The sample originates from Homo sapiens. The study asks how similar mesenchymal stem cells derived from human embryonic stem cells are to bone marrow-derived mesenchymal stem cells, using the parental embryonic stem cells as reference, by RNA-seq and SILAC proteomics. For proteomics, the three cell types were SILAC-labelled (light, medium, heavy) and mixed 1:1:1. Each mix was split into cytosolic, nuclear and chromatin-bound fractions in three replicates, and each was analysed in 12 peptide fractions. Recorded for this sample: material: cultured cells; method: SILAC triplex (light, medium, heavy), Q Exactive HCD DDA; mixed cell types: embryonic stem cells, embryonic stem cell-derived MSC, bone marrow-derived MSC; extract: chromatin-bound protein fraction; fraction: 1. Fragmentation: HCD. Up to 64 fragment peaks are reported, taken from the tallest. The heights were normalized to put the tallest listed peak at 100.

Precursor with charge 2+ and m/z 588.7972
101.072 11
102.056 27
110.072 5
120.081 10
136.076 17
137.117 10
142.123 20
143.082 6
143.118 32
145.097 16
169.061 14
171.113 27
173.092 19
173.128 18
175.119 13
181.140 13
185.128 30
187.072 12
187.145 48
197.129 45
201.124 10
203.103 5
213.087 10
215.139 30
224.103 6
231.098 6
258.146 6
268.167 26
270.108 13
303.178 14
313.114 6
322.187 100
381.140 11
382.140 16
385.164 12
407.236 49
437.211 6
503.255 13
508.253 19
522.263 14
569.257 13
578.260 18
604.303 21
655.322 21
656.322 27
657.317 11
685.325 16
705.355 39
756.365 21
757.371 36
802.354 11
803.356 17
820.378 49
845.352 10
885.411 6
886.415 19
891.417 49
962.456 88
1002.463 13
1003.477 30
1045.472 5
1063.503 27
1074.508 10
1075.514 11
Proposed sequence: ITAADTTAEQR
ID confidence: 0.99
PTMs: none
Precursor error: +1.4 ppm
Backbone bonds with an ion: 9 of 10
Protein match: DNA methyltransferase 1-associated protein 1 (DMAP1, Q9NPF5)
Residues: 272-282
Organism: Homo sapiens
Ion assignments: 101.072 immonium Q; 102.056 immonium E; 143.082 int(AA); 145.097 int(TA-CO); 173.092 int(TA); 175.119 y1; 187.072 int(AD); 187.145 a2; 197.129 b2-H2O; 203.103 int(TT); 215.139 b2; 268.167 b3-H2O; 303.178 y2; 437.211 y8-H2O++; 503.255 y4; 604.303 y5; 656.322 b7-H2O; 705.355 y6; 803.356 y7-NH3; 820.378 y7; 891.417 y8; 962.456 y9; 1002.463 b10; 1063.503 y10